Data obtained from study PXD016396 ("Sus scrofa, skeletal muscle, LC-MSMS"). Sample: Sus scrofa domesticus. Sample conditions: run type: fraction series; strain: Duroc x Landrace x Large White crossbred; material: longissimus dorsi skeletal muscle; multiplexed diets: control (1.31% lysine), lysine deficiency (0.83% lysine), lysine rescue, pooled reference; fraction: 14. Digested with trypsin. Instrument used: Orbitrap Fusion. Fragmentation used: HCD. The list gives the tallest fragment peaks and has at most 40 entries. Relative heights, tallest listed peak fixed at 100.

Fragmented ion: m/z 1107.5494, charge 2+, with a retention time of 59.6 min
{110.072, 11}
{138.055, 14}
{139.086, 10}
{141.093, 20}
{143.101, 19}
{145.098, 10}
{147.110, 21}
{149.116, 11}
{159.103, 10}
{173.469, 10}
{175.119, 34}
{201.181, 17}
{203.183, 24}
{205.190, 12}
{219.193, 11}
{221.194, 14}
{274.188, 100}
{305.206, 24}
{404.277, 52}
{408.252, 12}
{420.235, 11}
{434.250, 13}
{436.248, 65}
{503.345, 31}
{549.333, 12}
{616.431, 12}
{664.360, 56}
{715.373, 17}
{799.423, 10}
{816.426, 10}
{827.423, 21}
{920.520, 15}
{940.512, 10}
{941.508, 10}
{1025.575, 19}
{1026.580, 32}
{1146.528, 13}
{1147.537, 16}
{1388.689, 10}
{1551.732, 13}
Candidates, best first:
1) (itraq8)-MLDYLQGSGETPQTDVR	99%
Formula: C87[13C]7H152N25[15N]O33S; Monoisotopic mass: 2213.0941 Da; Matched intensity: 45%; Cleavages seen: 10 of 16; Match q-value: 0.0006; Observed mass: 2213.084 Da
Assigned peaks:
- y1+, 175.119
- y2+, 274.188
- a1+, 408.252
- b1+, 436.248
- b2+, 549.333
- b3+, 664.360
- y6+, 715.373
- y7+, 816.426
- b4+, 827.423
- b5+, 940.512
- b5+ M+1, 941.508
- y11+, 1146.528
- y11+ M+1, 1147.537